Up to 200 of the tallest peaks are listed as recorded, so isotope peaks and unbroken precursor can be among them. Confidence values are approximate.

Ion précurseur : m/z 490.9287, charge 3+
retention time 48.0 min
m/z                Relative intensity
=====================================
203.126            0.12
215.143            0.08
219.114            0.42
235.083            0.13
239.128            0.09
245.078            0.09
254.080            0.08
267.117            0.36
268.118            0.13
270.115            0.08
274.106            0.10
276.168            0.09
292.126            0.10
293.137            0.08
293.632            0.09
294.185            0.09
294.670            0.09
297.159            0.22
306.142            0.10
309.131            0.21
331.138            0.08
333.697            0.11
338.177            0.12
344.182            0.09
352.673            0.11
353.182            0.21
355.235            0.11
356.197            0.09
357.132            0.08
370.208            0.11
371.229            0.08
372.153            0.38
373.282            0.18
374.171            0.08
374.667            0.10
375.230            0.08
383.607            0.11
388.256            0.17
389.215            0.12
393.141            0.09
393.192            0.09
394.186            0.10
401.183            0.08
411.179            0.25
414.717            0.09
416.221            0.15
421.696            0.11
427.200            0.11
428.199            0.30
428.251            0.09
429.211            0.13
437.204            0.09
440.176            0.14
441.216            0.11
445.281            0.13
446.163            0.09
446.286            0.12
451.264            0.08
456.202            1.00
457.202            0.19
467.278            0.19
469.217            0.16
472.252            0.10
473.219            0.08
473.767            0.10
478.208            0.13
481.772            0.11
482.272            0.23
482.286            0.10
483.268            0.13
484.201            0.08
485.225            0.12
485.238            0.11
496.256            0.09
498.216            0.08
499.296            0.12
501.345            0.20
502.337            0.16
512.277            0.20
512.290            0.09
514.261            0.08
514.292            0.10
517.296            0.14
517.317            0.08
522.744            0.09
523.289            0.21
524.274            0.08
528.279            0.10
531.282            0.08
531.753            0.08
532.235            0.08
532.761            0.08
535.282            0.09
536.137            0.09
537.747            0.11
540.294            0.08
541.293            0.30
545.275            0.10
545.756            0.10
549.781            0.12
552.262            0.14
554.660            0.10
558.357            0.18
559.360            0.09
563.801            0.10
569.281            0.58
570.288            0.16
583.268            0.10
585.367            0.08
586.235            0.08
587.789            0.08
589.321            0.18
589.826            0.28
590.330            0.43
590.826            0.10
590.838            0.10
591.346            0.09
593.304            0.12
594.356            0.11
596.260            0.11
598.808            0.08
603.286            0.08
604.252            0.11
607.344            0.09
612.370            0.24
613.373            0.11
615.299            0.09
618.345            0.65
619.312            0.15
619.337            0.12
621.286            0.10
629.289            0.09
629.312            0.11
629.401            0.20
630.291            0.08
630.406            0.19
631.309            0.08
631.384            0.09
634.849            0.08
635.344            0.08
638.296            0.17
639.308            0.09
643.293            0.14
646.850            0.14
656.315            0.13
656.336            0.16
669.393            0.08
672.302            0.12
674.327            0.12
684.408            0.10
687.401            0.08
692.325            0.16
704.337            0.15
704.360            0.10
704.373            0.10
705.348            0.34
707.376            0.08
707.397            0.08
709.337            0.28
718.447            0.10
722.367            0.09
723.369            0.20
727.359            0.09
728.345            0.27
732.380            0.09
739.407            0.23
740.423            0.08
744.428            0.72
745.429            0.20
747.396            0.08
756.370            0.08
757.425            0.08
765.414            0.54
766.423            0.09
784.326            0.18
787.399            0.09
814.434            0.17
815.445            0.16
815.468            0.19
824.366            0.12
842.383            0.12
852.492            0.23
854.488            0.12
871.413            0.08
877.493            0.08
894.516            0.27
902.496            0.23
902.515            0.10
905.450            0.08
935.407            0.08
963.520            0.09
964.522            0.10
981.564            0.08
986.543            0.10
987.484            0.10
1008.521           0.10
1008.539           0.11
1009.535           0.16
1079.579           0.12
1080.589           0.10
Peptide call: NHGFLSADQQLIK
Confidence: very high
Also possible: nothing close
PTMs: none
Calculated monoisotopic mass: 1469.7627 Da
Precursor error: +1.1 ppm
Taxon: Homo sapiens
Peak annotations: b(4) at 456.202, y(6) at 744.428, b(5) at 569.281, int DQQ at 372.153, a(5) at 541.293, b(7)-H2O at 709.337, y(5)-NH3 at 612.370, y(8) at 902.496, b(3) at 309.131, y(5) at 629.401, y(4) at 501.345, y(6) isotope at 745.429, b(4) isotope at 457.202, y(7) at 815.468, y(3) at 373.282, b(5) isotope at 570.288, b(5)-NH3 at 552.262, b(6) at 656.315, b(2)-NH3 at 235.083, b(8)-H2O at 824.366, b(8) at 842.383, y(9)-H2O 2+ at 499.296, b(8) 2+ at 421.696, int QLI at 355.235, int QQL at 370.208, int DQQL at 485.238, y(5)-NH3 isotope at 613.373, int SAD at 274.106, b(7) at 727.359

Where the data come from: Sample organism: Homo sapiens. Sample conditions: material: cerebral cortex; clinical group: Alzheimer disease; extract: sarkosyl-insoluble fraction. Digestion of the proteins employed trypsin. Measured on timsTOF Pro.